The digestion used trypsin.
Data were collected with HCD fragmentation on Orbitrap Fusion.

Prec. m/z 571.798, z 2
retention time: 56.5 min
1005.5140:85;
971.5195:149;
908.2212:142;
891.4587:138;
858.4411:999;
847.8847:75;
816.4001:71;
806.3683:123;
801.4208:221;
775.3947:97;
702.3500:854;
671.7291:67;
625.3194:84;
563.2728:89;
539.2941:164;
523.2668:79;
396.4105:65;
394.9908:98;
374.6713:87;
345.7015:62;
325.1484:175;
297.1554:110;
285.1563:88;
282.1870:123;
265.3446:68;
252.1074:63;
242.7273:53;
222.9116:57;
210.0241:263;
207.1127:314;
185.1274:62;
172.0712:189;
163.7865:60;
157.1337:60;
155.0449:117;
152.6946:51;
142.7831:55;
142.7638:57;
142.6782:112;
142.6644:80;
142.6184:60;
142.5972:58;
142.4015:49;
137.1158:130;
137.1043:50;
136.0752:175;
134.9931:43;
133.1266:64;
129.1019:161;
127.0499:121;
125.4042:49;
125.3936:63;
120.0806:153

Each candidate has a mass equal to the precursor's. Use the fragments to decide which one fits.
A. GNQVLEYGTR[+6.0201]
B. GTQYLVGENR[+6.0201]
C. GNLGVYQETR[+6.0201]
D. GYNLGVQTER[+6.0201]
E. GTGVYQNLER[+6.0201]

Candidate C. Ion types: b and y; matched: 3 for A, 1 for B, 8 for C, 1 for D and 0 for E.

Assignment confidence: 0.99
Peak assignments: 282.1870: y2, 539.2941: y4, 702.3500: y5, 801.4208: y6, 858.4411: y7, 971.5195: y8, 172.0712: b2, 285.1563: b3, 155.0449: b2-NH3, 325.1484: b4-NH3, 136.0752: immonium Y